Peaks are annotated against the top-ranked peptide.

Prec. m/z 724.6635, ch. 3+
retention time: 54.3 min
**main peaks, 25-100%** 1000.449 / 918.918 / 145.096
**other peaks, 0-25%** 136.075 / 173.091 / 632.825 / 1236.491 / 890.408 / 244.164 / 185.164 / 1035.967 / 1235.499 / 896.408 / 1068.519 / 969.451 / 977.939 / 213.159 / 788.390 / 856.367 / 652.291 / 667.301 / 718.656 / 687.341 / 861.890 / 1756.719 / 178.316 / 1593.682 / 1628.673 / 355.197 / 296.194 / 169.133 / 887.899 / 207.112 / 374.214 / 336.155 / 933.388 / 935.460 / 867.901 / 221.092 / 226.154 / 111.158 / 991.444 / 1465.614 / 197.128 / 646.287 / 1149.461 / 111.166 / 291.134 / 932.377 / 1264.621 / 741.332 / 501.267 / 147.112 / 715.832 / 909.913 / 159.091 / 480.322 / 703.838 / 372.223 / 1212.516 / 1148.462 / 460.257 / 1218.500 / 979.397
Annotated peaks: -
Proposed peptide: unknown

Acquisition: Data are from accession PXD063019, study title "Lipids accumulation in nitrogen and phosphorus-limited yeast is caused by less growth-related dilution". The study covers Yarrowia lipolytica and Rhodotorula toruloides. Conditions of this sample: strain: IFO0880; material: cells; method: label-free data-dependent acquisition, Orbitrap Fusion Lumos. Proteins were cut into peptides with trypsin. Ions fragmented via HCD.